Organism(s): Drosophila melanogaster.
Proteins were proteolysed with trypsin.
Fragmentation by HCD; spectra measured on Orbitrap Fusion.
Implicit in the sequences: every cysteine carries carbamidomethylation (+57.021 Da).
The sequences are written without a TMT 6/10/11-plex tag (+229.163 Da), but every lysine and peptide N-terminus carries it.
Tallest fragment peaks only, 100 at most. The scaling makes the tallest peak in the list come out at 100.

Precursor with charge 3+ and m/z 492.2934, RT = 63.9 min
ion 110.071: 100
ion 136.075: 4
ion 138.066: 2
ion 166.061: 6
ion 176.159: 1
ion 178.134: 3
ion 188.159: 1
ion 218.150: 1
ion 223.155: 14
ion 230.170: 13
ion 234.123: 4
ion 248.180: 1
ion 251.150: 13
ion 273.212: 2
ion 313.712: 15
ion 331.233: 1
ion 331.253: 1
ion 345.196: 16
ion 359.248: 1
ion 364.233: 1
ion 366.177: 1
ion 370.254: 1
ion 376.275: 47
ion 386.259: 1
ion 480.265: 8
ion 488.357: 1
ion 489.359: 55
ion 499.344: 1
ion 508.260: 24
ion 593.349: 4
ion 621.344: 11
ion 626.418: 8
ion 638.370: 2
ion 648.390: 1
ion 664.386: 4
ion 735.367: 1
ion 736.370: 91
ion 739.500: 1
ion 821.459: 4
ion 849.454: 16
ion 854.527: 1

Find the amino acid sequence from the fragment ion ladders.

Converting the precursor at m/z 492.2934 (3+) to neutral mass gives 1473.858 Da.

The y ladder begins at 19.018 (water plus a proton) and is read from the C-terminus:
y1 376.275: +357.257 = K(+229.16)
y2 489.359: +113.084 = L/I
y3 626.418: +137.059 = H
y4 739.500: +113.082 = L/I
y5 854.527: +115.027 = D
The whole peptide (MH+) lies 620.34 above the last y ion, matching a gap of unknown composition

Here is the b series, read from the N-terminus and starting from a proton (1.007):
b1 345.196: +344.189 = D with the terminal +229.16
b2 508.260: +163.064 = Y
b3 621.344: +113.084 = L/I
b4 736.370: +115.026 = D
b5 849.454: +113.084 = L/I
Subtracting water and the last b ion from MH+: 607.40 = a gap of unknown composition

We match the spectrum to DYIDLHIK, calculated mass 1473.860 Da. The mass differences alone cannot distinguish L from I.

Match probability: 0.99
Peaks accounted for: 376.275 is y1 | 489.359 is y2 | 626.418 is y3 | 313.712 is y3^2+ | 739.500 is y4 | 370.254 is y4^2+ | 854.527 is y5 | 345.196 is b1 | 508.260 is b2 | 621.344 is b3 | 736.370 is b4 | 849.454 is b5 | 359.248 is y1-NH3 | 480.265 is a2 | 593.349 is a3 | 821.459 is a5 | 223.155 is internal-LH-CO | 251.150 is internal-LH | 364.233 is internal-LHI | 366.177 is internal-DLH | 110.071 is imm. H | 136.075 is imm. Y | 230.170 is intact tag